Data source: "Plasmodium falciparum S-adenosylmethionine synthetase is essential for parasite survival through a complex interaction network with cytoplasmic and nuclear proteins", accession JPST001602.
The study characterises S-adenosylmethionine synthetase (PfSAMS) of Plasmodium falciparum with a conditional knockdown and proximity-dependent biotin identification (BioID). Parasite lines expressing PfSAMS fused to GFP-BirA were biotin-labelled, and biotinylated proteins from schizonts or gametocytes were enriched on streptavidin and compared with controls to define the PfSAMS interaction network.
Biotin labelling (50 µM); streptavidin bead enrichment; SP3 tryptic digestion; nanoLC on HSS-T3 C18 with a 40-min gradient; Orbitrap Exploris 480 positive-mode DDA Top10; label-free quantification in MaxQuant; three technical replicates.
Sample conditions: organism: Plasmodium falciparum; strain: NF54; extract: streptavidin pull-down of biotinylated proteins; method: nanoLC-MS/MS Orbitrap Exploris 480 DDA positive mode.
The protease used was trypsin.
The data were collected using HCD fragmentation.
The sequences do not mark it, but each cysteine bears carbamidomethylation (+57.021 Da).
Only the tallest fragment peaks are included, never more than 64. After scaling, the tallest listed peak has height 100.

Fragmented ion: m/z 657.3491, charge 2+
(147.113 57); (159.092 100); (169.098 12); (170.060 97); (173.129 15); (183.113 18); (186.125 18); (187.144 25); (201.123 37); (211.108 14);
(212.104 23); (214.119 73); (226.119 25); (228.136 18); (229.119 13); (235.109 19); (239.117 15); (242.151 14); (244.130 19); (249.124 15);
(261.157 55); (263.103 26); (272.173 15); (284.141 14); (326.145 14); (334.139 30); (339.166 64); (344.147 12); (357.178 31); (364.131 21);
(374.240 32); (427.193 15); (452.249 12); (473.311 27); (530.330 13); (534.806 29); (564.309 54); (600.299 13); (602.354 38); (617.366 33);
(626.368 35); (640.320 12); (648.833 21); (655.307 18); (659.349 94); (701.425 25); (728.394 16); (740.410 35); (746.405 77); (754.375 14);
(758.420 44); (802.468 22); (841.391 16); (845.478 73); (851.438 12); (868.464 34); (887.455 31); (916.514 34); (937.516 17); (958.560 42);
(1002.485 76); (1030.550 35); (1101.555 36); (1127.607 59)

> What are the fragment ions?
147.11: y1 +K
261.16: y2 +N
374.24: y3 +L
473.31: y4 +V
602.35: y5 +E
701.43: y6 +V
802.47: y7 +T
916.51: y8 +N
1030.55: y9 +N
1127.61: y10 +P
564.31: y10^2+
284.14: b2 +WP
841.39: b7
244.13: y2-NH3
648.83: p-NH3^2+
326.15: internal PNN
427.19: internal PNNT
655.31: internal PNNTVE
159.09: imm W

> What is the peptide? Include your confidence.
WPNNTVEVLNK
Posterior probability: 0.99
Another precursor seems to contribute: VNVDEVGGEALGR [z=2] - b2 214.12, y7 659.35, y8 758.42, y10 1002.49, y11 1101.56